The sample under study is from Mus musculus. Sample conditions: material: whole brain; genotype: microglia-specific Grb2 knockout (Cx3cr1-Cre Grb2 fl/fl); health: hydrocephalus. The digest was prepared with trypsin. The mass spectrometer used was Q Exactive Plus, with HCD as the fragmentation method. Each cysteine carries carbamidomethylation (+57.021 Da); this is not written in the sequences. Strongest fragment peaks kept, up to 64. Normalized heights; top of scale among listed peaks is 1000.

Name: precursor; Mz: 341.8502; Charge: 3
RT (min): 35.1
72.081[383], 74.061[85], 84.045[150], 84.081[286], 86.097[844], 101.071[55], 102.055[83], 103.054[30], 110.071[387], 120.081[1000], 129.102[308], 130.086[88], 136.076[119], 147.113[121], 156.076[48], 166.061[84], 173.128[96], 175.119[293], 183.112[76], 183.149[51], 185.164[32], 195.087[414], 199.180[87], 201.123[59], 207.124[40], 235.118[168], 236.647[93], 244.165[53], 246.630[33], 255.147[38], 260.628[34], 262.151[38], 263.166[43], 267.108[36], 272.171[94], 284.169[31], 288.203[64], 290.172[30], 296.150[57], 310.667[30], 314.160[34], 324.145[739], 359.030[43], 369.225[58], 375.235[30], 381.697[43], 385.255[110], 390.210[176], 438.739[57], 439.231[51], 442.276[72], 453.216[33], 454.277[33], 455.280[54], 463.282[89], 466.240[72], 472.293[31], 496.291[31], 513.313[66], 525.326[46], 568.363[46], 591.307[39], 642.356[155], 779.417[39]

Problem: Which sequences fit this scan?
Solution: FPHEQPLR
Confidence: 99%

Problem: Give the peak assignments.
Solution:
m/z 84.05: immonium E-H2O
m/z 86.10: immonium L/I
m/z 101.07: immonium Q
m/z 102.06: immonium E
m/z 110.07: immonium H
m/z 120.08: immonium F
m/z 175.12: y1
m/z 288.20: y2
m/z 381.70: y6-NH3 2+
m/z 385.26: y3
m/z 390.21: y6 2+
m/z 438.74: y7 2+
m/z 496.29: y4-NH3
m/z 513.31: y4
m/z 642.36: y5
m/z 779.42: y6

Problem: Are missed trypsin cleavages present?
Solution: The peptide contains none.

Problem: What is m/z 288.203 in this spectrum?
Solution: mz=288.203; ion=y2; description=the last 2 residues (LR), charge 1+

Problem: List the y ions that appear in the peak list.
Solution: y1, y2, y3, y4, y5, y6 and y7.

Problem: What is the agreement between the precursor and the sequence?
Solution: Calculated m/z: 341.8505; error: -1.0 ppm.